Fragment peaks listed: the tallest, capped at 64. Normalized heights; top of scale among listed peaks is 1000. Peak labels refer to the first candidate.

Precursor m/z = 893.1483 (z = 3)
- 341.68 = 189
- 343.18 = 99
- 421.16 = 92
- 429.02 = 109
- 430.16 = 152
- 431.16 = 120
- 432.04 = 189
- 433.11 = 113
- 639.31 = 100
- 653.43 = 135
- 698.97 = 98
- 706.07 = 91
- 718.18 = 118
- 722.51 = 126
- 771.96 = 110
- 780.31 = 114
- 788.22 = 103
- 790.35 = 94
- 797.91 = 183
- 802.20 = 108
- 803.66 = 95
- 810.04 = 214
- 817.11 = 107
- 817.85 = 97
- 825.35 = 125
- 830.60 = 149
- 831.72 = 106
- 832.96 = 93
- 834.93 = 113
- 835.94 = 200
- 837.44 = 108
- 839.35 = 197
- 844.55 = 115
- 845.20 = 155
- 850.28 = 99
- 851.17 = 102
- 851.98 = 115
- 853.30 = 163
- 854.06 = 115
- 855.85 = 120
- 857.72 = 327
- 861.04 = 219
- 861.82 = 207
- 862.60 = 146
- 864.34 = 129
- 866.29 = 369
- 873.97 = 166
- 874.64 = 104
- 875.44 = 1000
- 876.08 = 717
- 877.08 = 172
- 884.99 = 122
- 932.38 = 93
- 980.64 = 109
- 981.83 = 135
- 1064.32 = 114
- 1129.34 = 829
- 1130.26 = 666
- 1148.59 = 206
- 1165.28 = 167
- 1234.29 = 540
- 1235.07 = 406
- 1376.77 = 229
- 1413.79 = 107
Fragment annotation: y7 790.35, y19²⁺ 932.38, y20²⁺ 980.64, y23²⁺ 1129.34, y25²⁺ 1234.29, b4 421.16, b18²⁺ 866.29, b18-H2O²⁺ 857.72
Best hit: LPPLPVTPGM(diox)EGAGVVIAVGEGVSDRK - less likely
Observed mass: 2676.423 Da

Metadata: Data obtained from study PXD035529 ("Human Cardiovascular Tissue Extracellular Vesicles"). Sample details: organism: Homo sapiens; material: carotid artery tissue extracellular vesicles. Digested with trypsin. Note that the data were acquired on Orbitrap Fusion Lumos with CID fragmentation. Fragment masses are of low resolution, good to about 0.5 m/z.